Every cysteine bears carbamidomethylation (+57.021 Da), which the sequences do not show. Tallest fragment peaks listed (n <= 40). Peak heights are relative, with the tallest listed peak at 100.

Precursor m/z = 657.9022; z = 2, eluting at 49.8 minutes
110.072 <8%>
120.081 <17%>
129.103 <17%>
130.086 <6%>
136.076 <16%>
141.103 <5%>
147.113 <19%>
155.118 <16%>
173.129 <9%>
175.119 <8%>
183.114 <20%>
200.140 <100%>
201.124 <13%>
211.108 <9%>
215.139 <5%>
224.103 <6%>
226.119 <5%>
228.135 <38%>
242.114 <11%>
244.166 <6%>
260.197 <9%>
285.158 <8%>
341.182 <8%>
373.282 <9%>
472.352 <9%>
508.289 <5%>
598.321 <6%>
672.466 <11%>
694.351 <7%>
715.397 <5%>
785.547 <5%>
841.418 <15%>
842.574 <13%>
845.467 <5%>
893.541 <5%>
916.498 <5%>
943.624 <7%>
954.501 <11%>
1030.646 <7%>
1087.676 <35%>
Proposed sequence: NLGSTGITVVIIK - confident, 99%
Calculated monoisotopic mass: 1313.7919 Da; Intensity explained: 67%; Bond coverage: 10 of 12; Precursor neutral mass: 1313.790 Da
Ions assigned:
| m/z | ion |
|---|---|
| 200.140 | a2+ |
| 228.135 | b2+ |
| 1087.676 | y11+ |
| 183.114 | internal-TV-H2O |
| 147.113 | y1+ |
| 129.103 | y1-H2O+ |
| 201.124 | internal-TV |
| 842.574 | y8+ |
| 672.466 | y6+ |
| 260.197 | y2+ |
| 373.282 | y3+ |
| 472.352 | y4+ |
| 173.129 | internal-TV-CO |
| 211.108 | b2-NH3+ |
| 285.158 | b3+ |
| 943.624 | y9+ |
| 1030.646 | y10+ |
| 130.086 | y1-NH3+ |
| 785.547 | y7+ |
| 215.139 | internal-IT |
Likely co-fragmented peptide: GTTVLFGEYGLR (2+), giving y1+ 175.119, y4+ 508.289, y6+ 694.351, y7+ 841.418, y8+ 954.501

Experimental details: The sample originates from Fusarium graminearum. The sample: extract: stress granule-enriched fraction. Proteins were proteolysed with trypsin. Instrument = Q Exactive.